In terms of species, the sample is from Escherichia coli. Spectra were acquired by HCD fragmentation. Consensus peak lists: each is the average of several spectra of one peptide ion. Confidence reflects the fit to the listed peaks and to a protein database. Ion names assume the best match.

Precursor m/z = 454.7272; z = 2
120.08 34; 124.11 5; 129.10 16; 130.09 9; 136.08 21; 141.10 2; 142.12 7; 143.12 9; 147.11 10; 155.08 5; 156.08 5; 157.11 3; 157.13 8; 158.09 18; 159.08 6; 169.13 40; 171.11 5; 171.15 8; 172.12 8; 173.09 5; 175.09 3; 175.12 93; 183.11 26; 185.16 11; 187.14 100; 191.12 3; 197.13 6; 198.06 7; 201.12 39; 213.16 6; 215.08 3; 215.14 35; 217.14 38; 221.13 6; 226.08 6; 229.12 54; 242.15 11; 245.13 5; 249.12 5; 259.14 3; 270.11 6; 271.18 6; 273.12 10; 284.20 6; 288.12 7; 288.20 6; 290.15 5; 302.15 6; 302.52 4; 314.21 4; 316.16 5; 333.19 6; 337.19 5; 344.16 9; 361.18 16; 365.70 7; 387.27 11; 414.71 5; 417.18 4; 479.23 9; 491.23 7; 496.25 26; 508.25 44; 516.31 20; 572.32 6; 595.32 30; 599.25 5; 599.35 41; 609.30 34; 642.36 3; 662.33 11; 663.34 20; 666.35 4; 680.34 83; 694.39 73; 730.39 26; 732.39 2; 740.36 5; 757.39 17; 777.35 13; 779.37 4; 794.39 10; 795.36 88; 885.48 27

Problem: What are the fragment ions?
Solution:
120.08  immonium F
157.11  y(1)-H2O
158.09  y(1)-NH3
175.12  y(1)
201.12  a(2)
229.12  b(2)
270.11  internal DAT-H2O
273.12  y(2)-NH3
288.12  internal DAT
290.15  y(2)
344.16  y(3)-NH3
361.18  y(3)
491.23  y(4)-NH3
508.25  y(4)
609.30  y(5)
662.33  y(6)-H2O
680.34  y(6)
777.35  y(7)-H2O
795.36  y(7)

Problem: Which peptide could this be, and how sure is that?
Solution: IDATFADR
Certainty: 99%

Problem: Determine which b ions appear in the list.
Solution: b2.

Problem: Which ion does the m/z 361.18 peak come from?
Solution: The peak at m/z 361.18 belongs to y(3), i.e. the last 3 residues (ADR), charge 1+.

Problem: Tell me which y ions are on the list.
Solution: y1, y2, y3, y4, y5, y6 and y7.

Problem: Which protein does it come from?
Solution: Succinylornithine transaminase (astC, P77581), residues 91 to 98.